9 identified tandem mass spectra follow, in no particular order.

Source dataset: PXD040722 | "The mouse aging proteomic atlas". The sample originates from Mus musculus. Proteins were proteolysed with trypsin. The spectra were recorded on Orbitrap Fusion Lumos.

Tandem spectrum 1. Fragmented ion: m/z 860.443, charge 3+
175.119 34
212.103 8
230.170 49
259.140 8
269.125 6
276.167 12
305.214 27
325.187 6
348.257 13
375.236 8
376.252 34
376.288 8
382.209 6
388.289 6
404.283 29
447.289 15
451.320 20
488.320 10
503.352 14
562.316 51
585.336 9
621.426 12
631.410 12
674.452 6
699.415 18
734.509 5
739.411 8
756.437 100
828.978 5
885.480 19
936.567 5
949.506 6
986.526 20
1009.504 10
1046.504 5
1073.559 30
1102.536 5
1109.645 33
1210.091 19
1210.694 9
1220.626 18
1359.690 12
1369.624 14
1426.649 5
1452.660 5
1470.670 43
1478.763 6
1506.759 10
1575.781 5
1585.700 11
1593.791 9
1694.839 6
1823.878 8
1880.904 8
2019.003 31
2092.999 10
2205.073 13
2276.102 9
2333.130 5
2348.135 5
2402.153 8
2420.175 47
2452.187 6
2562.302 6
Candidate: [+304.2071]-AADK[+304.2071]DTC[+45.9877]FSTEGPNLVTR
Confidence: 0.90
Protein: Albumin (Alb, P07724)
Protein's organism: Mus musculus
Assigned peaks: {"175.119": "y1", "276.167": "y2", "375.236": "y3", "488.320": "y4", "699.415": "y6", "756.437": "y7", "885.480": "y8", "986.526": "y9", "1073.559": "y10", "1220.626": "y11", "1369.624": "y12", "1470.670": "y13", "1585.700": "y14", "1009.504": "y15++", "1102.536": "y17++", "376.252": "b1", "447.289": "b2", "562.316": "b3", "1109.645": "b5", "1210.694": "b6", "1359.690": "b7", "1506.759": "b8", "1593.791": "b9", "1694.839": "b10", "1823.878": "b11", "1880.904": "b12", "1046.504": "b14++", "2205.073": "b15", "259.140": "y2-NH3", "585.336": "y5-NH3", "739.411": "y7-NH3", "1452.660": "y13-H2O", "1575.781": "b9-H2O", "348.257": "a1", "1478.763": "a8", "212.103": "PN internal", "269.125": "GPN internal", "325.187": "PNL internal", "382.209": "GPNL internal", "305.214": "whole tag"}

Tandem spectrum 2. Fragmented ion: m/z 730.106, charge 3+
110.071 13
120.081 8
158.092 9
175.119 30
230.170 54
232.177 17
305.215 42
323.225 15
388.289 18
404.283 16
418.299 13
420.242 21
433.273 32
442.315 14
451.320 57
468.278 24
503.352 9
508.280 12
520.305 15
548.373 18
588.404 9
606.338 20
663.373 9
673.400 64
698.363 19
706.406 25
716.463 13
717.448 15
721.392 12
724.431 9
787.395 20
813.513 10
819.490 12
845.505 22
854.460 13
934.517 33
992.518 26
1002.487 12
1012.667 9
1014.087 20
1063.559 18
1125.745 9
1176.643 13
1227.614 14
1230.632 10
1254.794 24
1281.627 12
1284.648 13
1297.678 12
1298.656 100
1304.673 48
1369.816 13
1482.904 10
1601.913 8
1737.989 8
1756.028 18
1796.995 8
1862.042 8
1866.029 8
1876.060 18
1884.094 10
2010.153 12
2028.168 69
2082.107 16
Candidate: (tmtpro)-QSSVIDELEK(tmtpro)K(tmtpro)
Confidence: 0.99
Intensity explained: 28%
Protein: Angiopoietin-2 (Angpt2, O35608)
Protein's organism: Mus musculus
Assigned peaks: {"451.320": "y1", "442.315": "y2++", "1012.667": "y3", "1125.745": "y4", "1254.794": "y5", "1369.816": "y6", "1482.904": "y7", "1756.028": "y10", "433.273": "b1", "520.305": "b2", "706.406": "b4", "819.490": "b5", "934.517": "b6", "1063.559": "b7", "1176.643": "b8", "1737.989": "b10", "724.431": "p-NH3+++", "305.215": "whole tag"}

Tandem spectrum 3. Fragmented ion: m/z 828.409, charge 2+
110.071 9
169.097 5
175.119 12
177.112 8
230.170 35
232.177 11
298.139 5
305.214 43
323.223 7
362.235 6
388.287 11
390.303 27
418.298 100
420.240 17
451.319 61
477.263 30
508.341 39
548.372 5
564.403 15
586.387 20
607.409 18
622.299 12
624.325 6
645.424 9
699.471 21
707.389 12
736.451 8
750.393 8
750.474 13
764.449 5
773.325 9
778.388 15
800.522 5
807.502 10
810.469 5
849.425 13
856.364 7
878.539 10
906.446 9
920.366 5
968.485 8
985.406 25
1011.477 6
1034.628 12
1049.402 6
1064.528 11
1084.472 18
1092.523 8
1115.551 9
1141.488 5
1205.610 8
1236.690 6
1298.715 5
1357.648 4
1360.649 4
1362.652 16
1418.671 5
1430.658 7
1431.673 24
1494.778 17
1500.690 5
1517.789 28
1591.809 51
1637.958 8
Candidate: [+304.2071]-GDFC[+45.9877]M[+15.9949]EVGK[+304.2071]
Confidence: 0.90
Protein: Nucleoside diphosphate kinase 3 (Nme3, Q9WV85)
Protein's organism: Mus musculus
Assigned peaks: {"451.319": "y1", "508.341": "y2", "607.409": "y3", "736.451": "y4", "362.235": "b1", "477.263": "b2", "624.325": "b3", "773.325": "b4", "920.366": "b5", "1049.402": "b6", "968.485": "y6-CH4SO", "1115.551": "y7-CH4SO", "856.364": "b5-CH4SO", "985.406": "b6-CH4SO", "1084.472": "b7-CH4SO", "1141.488": "b8-CH4SO", "305.214": "whole tag"}

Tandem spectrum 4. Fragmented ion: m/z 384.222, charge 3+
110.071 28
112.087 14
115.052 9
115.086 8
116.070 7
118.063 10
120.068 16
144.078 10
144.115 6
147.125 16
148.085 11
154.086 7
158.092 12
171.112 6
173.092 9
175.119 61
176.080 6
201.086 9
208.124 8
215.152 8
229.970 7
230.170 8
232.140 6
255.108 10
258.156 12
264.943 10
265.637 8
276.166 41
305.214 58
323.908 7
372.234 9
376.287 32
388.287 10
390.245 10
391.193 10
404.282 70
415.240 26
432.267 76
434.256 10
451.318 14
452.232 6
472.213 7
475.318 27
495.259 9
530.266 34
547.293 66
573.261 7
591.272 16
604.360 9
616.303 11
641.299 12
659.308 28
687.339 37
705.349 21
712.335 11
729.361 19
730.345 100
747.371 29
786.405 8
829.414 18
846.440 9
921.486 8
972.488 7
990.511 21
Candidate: (tmtpro)-VAEDRTR
Confidence: 0.99
Intensity explained: 62%
Protein: Polypeptide N-acetylgalactosaminyltransferase 2 (Galnt2, Q6PB93)
Protein's organism: Mus musculus
Assigned peaks: {"175.119": "y1", "276.166": "y2", "432.267": "y3", "547.293": "y4", "747.371": "y6", "404.282": "b1", "475.318": "b2", "604.360": "b3", "158.092": "y1-NH3", "258.156": "y2-H2O", "415.240": "y3-NH3", "208.124": "y3-NH3++", "530.266": "y4-NH3", "265.637": "y4-NH3++", "659.308": "y5-NH3", "729.361": "y6-H2O", "730.345": "y6-NH3", "376.287": "a1", "173.092": "AE-CO internal", "201.086": "AE internal", "472.213": "AEDR internal", "112.087": "imm R-NH3", "305.214": "whole tag"}

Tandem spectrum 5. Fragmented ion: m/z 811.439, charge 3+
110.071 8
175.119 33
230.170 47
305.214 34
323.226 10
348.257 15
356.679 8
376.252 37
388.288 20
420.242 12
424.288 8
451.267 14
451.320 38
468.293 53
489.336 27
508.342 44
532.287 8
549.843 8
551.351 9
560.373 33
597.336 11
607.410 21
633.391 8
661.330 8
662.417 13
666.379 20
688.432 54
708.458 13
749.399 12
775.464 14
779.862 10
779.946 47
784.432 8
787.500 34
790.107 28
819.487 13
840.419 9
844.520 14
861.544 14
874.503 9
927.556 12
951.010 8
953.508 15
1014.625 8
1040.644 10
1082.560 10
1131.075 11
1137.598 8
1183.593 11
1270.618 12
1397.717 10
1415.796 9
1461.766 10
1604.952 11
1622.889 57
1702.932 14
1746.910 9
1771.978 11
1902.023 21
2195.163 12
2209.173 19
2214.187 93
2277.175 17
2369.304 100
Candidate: (tmtpro)-FVDK(tmtpro)STELNEEPLM(ox)R
Confidence: 0.90
Intensity explained: 23%
Protein: Collagen alpha-3(VI) chain (Col6a3, E9PWQ3)
Protein's organism: Mus musculus
Assigned peaks: {"175.119": "y1", "532.287": "y4", "661.330": "y5", "551.351": "b2", "666.379": "b3", "549.843": "b4++", "1415.796": "b7", "1771.978": "b10", "951.010": "b11++", "468.293": "y4-CH4SO", "597.336": "y5-CH4SO", "840.419": "y7-CH4SO", "953.508": "y8-CH4SO", "1183.593": "y10-CH4SO", "1270.618": "y11-CH4SO", "1702.932": "y12-CH4SO", "424.288": "a1", "790.107": "p-CH4SO+++", "305.214": "whole tag"}

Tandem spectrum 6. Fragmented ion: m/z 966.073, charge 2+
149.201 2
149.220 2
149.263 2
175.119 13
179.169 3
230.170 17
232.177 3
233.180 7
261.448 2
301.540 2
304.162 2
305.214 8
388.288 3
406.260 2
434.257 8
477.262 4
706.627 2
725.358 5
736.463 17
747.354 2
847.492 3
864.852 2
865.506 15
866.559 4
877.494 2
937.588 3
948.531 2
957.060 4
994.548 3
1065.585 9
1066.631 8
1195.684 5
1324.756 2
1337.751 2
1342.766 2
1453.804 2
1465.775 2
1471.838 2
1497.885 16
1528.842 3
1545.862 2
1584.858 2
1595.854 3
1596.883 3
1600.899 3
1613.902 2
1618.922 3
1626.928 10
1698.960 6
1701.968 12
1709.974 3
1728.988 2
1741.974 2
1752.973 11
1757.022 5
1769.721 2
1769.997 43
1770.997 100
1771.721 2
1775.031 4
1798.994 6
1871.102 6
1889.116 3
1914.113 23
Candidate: (tmtpro)-EK(tmtpro)AEEK(tmtpro)ER
Confidence: 0.99
Intensity explained: 27%
Protein: Leucine-rich repeat-containing protein 59 (Lrrc59, Q922Q8)
Protein's organism: Mus musculus
Assigned peaks: {"175.119": "y1", "304.162": "y2", "736.463": "y3", "865.506": "y4", "994.548": "y5", "1065.585": "y6", "1497.885": "y7", "434.257": "b1", "866.559": "b2", "937.588": "b3", "1066.631": "b4", "1195.684": "b5", "1757.022": "b7", "847.492": "y4-H2O", "406.260": "a1", "957.060": "p-H2O++", "305.214": "whole tag"}

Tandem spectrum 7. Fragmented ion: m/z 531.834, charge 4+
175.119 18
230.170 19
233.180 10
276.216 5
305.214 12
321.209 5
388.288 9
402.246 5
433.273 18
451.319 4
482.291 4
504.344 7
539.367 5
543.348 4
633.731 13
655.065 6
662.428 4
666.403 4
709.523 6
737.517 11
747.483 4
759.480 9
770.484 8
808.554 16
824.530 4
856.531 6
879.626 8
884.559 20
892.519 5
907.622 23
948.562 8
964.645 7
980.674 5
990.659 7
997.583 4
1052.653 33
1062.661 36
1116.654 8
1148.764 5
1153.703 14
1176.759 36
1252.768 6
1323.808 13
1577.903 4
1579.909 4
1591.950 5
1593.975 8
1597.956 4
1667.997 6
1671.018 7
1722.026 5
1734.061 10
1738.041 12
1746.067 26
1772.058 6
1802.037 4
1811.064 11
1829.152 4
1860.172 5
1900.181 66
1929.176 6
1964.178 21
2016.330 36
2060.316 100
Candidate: (tmtpro)-K(tmtpro)AVTPAPPM(ox)K(tmtpro)R
Confidence: 0.99
Intensity explained: 35%
Protein: NADH dehydrogenase [ubiquinone] 1 alpha subcomplex subunit 7 (Ndufa7, Q9Z1P6)
Protein's organism: Mus musculus
Assigned peaks: {"175.119": "y1", "948.562": "y5", "1116.654": "y7", "737.517": "b1", "808.554": "b2", "907.622": "b3", "1176.759": "b6", "884.559": "y5-CH4SO", "1052.653": "y7-CH4SO", "1153.703": "y8-CH4SO", "1252.768": "y9-CH4SO", "1323.808": "y10-CH4SO", "990.659": "b4-H2O", "709.523": "a1", "879.626": "a3", "1148.764": "a6", "1062.661": "p++", "305.214": "whole tag"}

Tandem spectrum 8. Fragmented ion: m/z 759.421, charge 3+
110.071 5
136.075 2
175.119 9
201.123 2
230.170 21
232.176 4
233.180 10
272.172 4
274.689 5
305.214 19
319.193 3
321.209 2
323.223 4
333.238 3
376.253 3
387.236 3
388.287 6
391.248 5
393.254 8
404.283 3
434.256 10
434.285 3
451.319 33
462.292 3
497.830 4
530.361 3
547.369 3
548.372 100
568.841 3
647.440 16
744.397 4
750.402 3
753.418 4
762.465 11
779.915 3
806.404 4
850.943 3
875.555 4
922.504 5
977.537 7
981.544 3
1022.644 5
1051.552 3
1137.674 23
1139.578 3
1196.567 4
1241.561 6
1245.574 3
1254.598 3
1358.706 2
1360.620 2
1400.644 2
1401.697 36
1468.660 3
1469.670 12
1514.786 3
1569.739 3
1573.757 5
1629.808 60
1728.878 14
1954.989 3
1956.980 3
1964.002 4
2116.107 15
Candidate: [+304.2071]-EK[+304.2071]GVDC[+45.9877]DIDVPK[+304.2071]
Confidence: 0.90
Protein: Tyrosine-protein phosphatase non-receptor type 11 (Ptpn11, P35235)
Protein's organism: Mus musculus
Assigned peaks: {"451.319": "y1", "548.372": "y2", "274.689": "y2++", "647.440": "y3", "762.465": "y4", "875.555": "y5", "1139.578": "y7", "1254.598": "y8", "434.256": "b1", "462.292": "b3++", "1022.644": "b4", "1137.674": "b5", "1401.697": "b7", "1514.786": "b8", "1629.808": "b9", "1728.878": "b10", "530.361": "y2-H2O", "806.404": "b9-H2O++", "753.418": "p-H2O+++", "305.214": "whole tag"}

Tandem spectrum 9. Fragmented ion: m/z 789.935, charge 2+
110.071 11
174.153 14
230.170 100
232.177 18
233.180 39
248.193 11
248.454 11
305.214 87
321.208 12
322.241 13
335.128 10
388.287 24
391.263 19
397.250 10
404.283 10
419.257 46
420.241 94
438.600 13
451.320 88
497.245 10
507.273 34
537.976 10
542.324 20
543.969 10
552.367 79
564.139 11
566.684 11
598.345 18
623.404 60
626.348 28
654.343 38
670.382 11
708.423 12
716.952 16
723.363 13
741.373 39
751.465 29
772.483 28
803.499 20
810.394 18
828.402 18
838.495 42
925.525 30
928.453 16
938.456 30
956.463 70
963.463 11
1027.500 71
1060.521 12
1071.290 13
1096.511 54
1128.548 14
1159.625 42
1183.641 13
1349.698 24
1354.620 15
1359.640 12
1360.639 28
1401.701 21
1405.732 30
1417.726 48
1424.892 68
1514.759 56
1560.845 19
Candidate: (tmtpro)-DSFSSQATK(tmtpro)
Confidence: 0.99
Intensity explained: 49%
Protein: WD repeat-containing protein 91 (Wdr91, Q7TMQ7)
Protein's organism: Mus musculus
Assigned peaks: {"451.320": "y1", "552.367": "y2", "623.404": "y3", "751.465": "y4", "838.495": "y5", "925.525": "y6", "1159.625": "y8", "420.241": "b1", "507.273": "b2", "654.343": "b3", "741.373": "b4", "828.402": "b5", "956.463": "b6", "1027.500": "b7", "1128.548": "b8", "723.363": "b4-H2O", "810.394": "b5-H2O", "938.456": "b6-H2O", "626.348": "a3", "305.214": "whole tag"}